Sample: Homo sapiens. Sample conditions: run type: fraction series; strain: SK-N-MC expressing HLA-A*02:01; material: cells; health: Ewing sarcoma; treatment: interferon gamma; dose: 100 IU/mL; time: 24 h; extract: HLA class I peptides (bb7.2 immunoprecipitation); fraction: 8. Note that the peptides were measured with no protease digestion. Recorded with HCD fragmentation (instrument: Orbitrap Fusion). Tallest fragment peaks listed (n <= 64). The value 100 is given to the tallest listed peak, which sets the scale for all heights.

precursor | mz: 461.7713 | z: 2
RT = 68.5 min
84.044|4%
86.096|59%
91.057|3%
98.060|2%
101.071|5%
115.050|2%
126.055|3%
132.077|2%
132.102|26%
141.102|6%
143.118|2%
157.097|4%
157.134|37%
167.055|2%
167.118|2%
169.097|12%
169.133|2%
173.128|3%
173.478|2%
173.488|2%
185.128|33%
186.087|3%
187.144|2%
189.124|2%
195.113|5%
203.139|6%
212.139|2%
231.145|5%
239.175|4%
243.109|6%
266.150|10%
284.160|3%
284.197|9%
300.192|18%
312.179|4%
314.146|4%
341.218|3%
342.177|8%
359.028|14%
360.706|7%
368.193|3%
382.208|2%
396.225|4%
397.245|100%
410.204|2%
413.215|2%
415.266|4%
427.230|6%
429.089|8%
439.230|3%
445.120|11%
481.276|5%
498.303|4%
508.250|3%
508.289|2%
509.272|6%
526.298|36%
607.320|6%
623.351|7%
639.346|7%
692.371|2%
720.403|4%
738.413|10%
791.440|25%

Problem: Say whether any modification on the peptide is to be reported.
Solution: The answer is no.

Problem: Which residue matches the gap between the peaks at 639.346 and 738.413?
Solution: The residue matching the gap of 99.067 is valine (V), residue mass 99.068.

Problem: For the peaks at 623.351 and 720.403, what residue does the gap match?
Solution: Gap 97.052: proline (P), residue mass 97.053.

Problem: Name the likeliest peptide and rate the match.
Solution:
1) ALVGGQPPAL, almost certain

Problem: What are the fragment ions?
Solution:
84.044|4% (imm Q-NH3)
86.096|59% (imm L/I)
91.057|3% (?)
98.060|2% (?)
101.071|5% (imm Q)
115.050|2% (int GG)
126.055|3% (?)
132.077|2% (?)
132.102|26% (y1)
141.102|6% (int PA-CO)
143.118|2% (?)
157.097|4% (int VG)
157.134|37% (a2)
167.055|2% (?)
167.118|2% (b2-H2O)
169.097|12% (int PA)
169.133|2% (?)
173.128|3% (?)
173.478|2% (?)
173.488|2% (?)
185.128|33% (b2)
186.087|3% (int GQ)
187.144|2% (?)
189.124|2% (?)
195.113|5% (int PP)
203.139|6% (y2)
212.139|2% (?)
231.145|5% (?)
239.175|4% (?)
243.109|6% (int GGQ)
266.150|10% (int PPA)
284.160|3% (?)
284.197|9% (b3)
300.192|18% (y3)
312.179|4% (?)
314.146|4% (?)
341.218|3% (b4)
342.177|8% (int VGGQ)
359.028|14% (?)
360.706|7% (?)
368.193|3% (?)
382.208|2% (?)
396.225|4% (?)
397.245|100% (y4)
410.204|2% (?)
413.215|2% (?)
415.266|4% (?)
427.230|6% (?)
429.089|8% (?)
439.230|3% (?)
445.120|11% (?)
481.276|5% (?)
498.303|4% (a6)
508.250|3% (?)
508.289|2% (b6-H2O)
509.272|6% (b6-NH3)
526.298|36% (b6)
607.320|6% (?)
623.351|7% (b7)
639.346|7% (y7)
692.371|2% (?)
720.403|4% (b8)
738.413|10% (y8)
791.440|25% (b9)